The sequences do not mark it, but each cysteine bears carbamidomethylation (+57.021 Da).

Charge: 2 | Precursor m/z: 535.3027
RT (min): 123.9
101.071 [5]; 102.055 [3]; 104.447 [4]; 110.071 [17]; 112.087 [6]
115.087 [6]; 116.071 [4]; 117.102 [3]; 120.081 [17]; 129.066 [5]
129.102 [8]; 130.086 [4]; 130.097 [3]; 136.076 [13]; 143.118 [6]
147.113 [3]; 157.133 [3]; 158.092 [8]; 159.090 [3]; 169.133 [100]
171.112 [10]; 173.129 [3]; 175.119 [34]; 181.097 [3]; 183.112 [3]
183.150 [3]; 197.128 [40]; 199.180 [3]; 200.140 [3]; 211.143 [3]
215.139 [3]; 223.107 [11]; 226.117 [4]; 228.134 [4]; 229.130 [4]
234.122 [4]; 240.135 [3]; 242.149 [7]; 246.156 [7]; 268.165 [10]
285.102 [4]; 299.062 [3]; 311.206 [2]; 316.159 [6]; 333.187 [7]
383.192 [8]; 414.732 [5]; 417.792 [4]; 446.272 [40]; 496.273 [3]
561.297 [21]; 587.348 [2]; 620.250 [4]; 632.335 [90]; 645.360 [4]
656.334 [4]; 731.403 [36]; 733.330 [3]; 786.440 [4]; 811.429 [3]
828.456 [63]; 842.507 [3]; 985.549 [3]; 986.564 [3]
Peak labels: 175.119 = y1 +R | 246.156 = y2 +A | 333.187 = y3 +S | 446.272 = y4 +I | 561.297 = y5 +D | 632.335 = y6 +A | 731.403 = y7 +V | 828.456 = y8 +P | 414.732 = y8++ | 129.066 = b2 +AG | 242.149 = b3 +L | 158.092 = y1-NH3 | 229.130 = y2-NH3 | 316.159 = y3-NH3 | 811.429 = y8-NH3 | 101.071 = a2 | 143.118 = GL-CO internal | 169.133 = PV-CO internal | 171.112 = GL internal | 183.150 = LP-CO internal | 197.128 = PV internal | 211.143 = LP internal | 268.165 = GLP internal | 383.192 = PVAD internal | 496.273 = PVADI internal | 112.087 = immonium R-NH3
Ranking:
1. AGLPVADISAR (0.99)
Modified residues: none
Elemental formula: C46H80N14O15
Calculated mass: 1068.5928 Da
Share of listed intensity explained: 75%

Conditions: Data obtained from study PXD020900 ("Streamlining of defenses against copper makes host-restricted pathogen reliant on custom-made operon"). The specimen is from Bordetella bronchiseptica. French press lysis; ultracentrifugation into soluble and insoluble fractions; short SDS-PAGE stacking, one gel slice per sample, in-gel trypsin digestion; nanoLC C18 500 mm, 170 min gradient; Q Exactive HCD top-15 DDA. The sample: material: cells; medium: Stainer-Scholte medium. Proteins were digested with trypsin. Source instrument: Q Exactive.